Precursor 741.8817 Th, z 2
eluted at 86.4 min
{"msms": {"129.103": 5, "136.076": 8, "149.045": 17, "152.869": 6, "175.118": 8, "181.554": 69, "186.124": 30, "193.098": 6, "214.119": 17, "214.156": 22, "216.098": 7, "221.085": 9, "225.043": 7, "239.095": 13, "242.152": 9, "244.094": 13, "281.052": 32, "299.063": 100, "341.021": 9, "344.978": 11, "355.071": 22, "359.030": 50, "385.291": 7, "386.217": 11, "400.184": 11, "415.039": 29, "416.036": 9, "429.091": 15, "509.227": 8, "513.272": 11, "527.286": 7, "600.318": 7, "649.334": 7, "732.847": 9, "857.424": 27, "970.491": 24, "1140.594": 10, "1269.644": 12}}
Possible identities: {"[+57.0215]-GVEGLIDIENPNR": "favoured, 65%", "other": "outside chance, 35%"}
Labelled peaks: a_2 = 186.12, y_7 = 857.42, y_8 = 970.49, b_2 = 214.12, y_11 = 1269.64, b_4 = 400.18, b_5 = 513.27, y_3 = 386.22, y_10 = 1140.59, y_1 = 175.12

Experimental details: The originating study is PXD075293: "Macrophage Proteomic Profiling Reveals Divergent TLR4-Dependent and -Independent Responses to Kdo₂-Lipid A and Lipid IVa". This sample is of Mus musculus origin. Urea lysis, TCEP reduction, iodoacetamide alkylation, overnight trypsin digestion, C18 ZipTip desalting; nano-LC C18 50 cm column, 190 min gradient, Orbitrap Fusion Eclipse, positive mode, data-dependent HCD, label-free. The sample: strain: immortalized bone-marrow-derived macrophages (iBMDM); material: cells; genotype: wild type; treatment: Pam3CSK4 priming then transfected Kdo2-lipid A (double stimulation); time: 6 h priming then 24 h transfection. Proteins were proteolysed with trypsin. These are HCD spectra.